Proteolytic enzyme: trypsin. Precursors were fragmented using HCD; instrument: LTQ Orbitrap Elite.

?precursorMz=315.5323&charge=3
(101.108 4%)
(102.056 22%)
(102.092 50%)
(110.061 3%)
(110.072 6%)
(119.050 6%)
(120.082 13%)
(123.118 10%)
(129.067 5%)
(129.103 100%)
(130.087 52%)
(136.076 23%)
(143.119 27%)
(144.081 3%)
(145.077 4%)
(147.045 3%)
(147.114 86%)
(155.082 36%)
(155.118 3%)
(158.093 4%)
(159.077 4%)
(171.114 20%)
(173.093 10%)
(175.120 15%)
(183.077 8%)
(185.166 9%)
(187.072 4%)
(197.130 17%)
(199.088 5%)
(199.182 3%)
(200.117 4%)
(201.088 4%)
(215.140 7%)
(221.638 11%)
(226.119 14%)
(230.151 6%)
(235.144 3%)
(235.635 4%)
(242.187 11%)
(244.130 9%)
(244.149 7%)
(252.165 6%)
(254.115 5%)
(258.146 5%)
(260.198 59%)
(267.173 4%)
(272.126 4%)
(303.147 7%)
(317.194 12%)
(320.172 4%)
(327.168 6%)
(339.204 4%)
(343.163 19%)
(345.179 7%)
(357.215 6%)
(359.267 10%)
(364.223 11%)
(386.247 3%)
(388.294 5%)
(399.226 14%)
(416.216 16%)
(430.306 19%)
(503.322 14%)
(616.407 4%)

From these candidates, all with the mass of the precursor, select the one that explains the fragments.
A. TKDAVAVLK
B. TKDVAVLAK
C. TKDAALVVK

The answer is A, TKDAVAVLK. Matched b and y ions by option: 9 for A, 7 for B and 6 for C.

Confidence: 99%
Annotation:
ion	m/z
immonium K	101.108
y1-H2O	129.103
y1-NH3	130.087
y1	147.114
b3(2+)	173.093
b2	230.151
y2-H2O	242.187
b5(2+)	258.146
y2	260.198
b3-H2O	327.168
b3	345.179
y3	359.267
b4	416.216
y4	430.306